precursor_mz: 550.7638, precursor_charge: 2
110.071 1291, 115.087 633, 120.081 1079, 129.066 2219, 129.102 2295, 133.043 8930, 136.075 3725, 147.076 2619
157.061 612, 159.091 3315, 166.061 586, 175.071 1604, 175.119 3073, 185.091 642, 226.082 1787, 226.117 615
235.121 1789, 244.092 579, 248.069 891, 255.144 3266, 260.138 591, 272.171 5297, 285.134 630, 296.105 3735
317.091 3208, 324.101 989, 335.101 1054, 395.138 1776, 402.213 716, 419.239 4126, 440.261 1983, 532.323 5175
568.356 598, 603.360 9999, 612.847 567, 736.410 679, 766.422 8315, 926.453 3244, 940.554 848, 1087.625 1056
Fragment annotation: 175.12 is y1, 272.17 is y2, 419.24 is y3, 532.32 is y4, 603.36 is y5, 766.42 is y6, 926.45 is y7, 175.07 is b2, 335.10 is b3, 255.14 is y2-NH3, 402.21 is y3-NH3, 157.06 is b2-H2O, 317.09 is b3-H2O, 147.08 is a2, 248.07 is internal-SC[+57.0215], 296.11 is internal-C[+57.0215]Y-CO, 324.10 is internal-C[+57.0215]Y, 395.14 is internal-C[+57.0215]YA, 120.08 is Imm-F, 133.04 is Imm-C(cam), 136.08 is Imm-Y
Top candidate: SSC[+57.0215]YALFPR
Confidence: 0.99
Modifications: carbamidomethylation on C3; Monoisotopic mass: 1099.5121 Da; Share of listed intensity explained: 76%; Cleavages seen: 7 of 8; Source protein: Endosialin (CD248, Q9HCU0); Neutral mass: 1099.513 Da

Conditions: Taxon: Homo sapiens. Sample conditions: material: urine; clinical group: healthy; extract: protein fraction (ultrafiltration retentate, digested); fraction: fraction 6; method: LC-MS/MS, Q Exactive. Fragmentation = HCD.